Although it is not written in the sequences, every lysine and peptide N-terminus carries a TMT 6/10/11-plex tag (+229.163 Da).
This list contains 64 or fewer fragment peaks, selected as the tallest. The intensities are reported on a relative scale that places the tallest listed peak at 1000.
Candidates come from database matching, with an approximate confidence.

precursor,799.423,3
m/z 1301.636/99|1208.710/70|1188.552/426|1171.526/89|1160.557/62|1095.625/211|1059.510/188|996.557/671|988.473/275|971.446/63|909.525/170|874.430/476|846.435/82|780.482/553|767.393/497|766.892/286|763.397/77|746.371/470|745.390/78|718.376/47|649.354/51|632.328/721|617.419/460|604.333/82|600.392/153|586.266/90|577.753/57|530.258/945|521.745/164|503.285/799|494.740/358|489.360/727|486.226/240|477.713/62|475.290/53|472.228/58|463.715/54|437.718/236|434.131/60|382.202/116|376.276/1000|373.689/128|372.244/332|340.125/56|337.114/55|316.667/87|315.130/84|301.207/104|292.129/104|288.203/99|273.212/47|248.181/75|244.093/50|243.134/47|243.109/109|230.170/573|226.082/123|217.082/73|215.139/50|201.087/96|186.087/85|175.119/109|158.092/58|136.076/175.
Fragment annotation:
| m/z | ion |
|---|---|
| 376.276 | y1 +K |
| 489.360 | y2 +L |
| 617.419 | y3 +Q |
| 780.482 | y4 +Y |
| 909.525 | y5 +E |
| 996.557 | y6 +S |
| 1095.625 | y7 +V |
| 1208.710 | y8 +L |
| 301.207 | b1 +A |
| 372.244 | b2 +A |
| 503.285 | b3 +M |
| 632.328 | b4 +E |
| 746.371 | b5 +N |
| 874.430 | b6 +Q |
| 988.473 | b7 +N |
| 1059.510 | b8 +A |
| 1188.552 | b9 +E |
| 1301.636 | b10 +L |
| 600.392 | y3-NH3 |
| 971.446 | b7-NH3 |
| 1171.526 | b9-NH3 |
| 273.212 | a1 |
| 475.290 | a3 |
| 604.333 | a4 |
| 718.376 | a5 |
| 846.435 | a6 |
| 1160.557 | a9 |
| 158.092 | internal NA-CO |
| 186.087 | internal NA |
| 201.087 | internal AE |
| 215.139 | internal EL-CO |
| 217.082 | internal SE |
| 226.082 | internal EN-H2O |
| 243.109 | internal NQ |
| 243.134 | internal EL |
| 244.093 | internal EN |
| 292.129 | internal YQ |
| 315.130 | internal NAE |
| 136.076 | immonium Y |
| 230.170 | whole tag |
Interpretation: AAMENQNAELVSEYQLK, probability 0.99
Modified residues: only the fixed ones; Chemical formula: C98[13C]8H172N24[15N]2O34S; Calculated mass: 2395.2459 Da; Matched intensity: 71%; Backbone bonds with an ion: 16 of 16; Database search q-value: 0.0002; Protein: Epidermal growth factor receptor pathway substrate clone 15, isoform A (Eps-15, Q9W111); Residues: 604-620; Protein's organism: Drosophila melanogaster; Precursor neutral mass: 2395.247 Da; Order taken from the database: none

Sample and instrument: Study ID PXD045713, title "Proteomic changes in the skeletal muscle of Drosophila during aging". The origin of the sample is Drosophila melanogaster. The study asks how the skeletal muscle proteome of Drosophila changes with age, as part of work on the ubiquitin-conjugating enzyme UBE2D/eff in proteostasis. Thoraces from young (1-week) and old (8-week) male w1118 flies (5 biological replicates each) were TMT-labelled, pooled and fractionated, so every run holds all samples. The sample: run type: fraction series; strain: w1118; material: thorax (skeletal muscle), male; mixed conditions: age 1 week and 8 weeks; fraction: 11. Digestion of the proteins employed trypsin. Setup: Orbitrap Fusion, HCD.